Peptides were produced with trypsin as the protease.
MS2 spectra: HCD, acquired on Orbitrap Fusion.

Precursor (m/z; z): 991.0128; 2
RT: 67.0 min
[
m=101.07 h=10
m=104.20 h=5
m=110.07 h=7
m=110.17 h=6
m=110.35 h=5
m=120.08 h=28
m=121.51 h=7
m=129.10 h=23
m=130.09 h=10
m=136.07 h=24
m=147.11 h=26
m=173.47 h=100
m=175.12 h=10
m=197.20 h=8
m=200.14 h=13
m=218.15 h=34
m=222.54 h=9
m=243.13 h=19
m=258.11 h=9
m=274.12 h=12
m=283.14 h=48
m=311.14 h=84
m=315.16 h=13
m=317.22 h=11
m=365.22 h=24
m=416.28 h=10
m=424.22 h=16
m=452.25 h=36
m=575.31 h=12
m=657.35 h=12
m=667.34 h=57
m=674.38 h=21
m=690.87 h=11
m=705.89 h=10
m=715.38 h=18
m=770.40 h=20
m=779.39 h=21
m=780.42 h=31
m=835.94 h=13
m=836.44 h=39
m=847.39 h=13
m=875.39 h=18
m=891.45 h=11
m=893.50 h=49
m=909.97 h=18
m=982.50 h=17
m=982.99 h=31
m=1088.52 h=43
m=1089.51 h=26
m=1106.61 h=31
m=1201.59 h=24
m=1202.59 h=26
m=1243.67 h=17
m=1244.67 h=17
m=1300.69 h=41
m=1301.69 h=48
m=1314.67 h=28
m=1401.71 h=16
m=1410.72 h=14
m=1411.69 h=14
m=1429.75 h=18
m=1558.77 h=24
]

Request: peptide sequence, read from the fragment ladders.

At charge 2+, a precursor m/z of 991.0128 gives a neutral mass of 1980.011 Da.

y series, read from the C-terminus, beginning at water plus a proton (19.018):
y1 147.11: +128.09 = K
y2 218.15: +71.04 = A
y3 365.22: +147.07 = F
y4 452.25: +87.03 = S
y6 667.34: +215.09 = a gap (could be N + T, or Q + S, in either order)
y7 780.42: +113.08 = L/I
y8 893.50: +113.08 = L/I
y10 1106.61: +213.11 = a gap (could be G + R, or N + V, in either order)
y11 1243.67: +137.06 = H
y12 1300.69: +57.02 = G
MH+ minus the last y ion: 680.33 = an unread stretch

b ions: N-terminus first, starting mass one proton (1.007):
b2 311.14: +310.13 = a gap (could be F + Y, in either order)
b3 424.22: +113.08 = L/I
b ion 875.39: +451.17 = an unread stretch
b ion 1088.52: +213.13 = a gap (could be G + R, or N + V, in either order)
b ion 1201.59: +113.07 = L/I
b ion 1314.67: +113.08 = L/I
b ion 1401.71: +87.04 = S

The complement of y 1300.69 lies 257.12 from b 424.22: a gap (could be A + W, or E + Q, in either order)
The complement of y 452.25 lies 128.07 from b 1401.71: Q

These singly charged ions give only part of the sequence: [310.13 Da]L[257.12 Da]GH[213.13 Da]LLSQSFAK. Each L may be isoleucine.

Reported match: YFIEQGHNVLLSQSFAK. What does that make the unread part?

YF weighs 310.132, for the gap of 310.13.
EQ weighs 257.101, for the gap of 257.12.
NV weighs 213.111, for the gap of 213.13.
Total: 1980.011 Da calculated, 1980.011 Da from the precursor.

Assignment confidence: 99%
Identified fragments:
101.07: imm(Q)
110.07: imm(H)
120.08: imm(F)
129.10: y1-H2O
130.09: y1-NH3
136.07: imm(Y)
147.11: y1
200.14: y2-H2O
218.15: y2
243.13: int IE
258.11: int EQ
283.14: a2
311.14: b2
365.22: y3
424.22: b3
452.25: y4
667.34: y6
705.89: y13-H2O^2+
770.40: y14-H2O^2+
779.39: y14^2+
780.42: y7
835.94: y15^2+
875.39: b7
893.50: y8
982.50: p-NH3^2+
1088.52: b9
1106.61: y10
1201.59: b10
1202.59: b10 isotope
1243.67: y11
1244.67: y11 isotope
1300.69: y12
1301.69: y12 isotope
1314.67: b11
1401.71: b12
1410.72: y13-H2O
1411.69: y13-NH3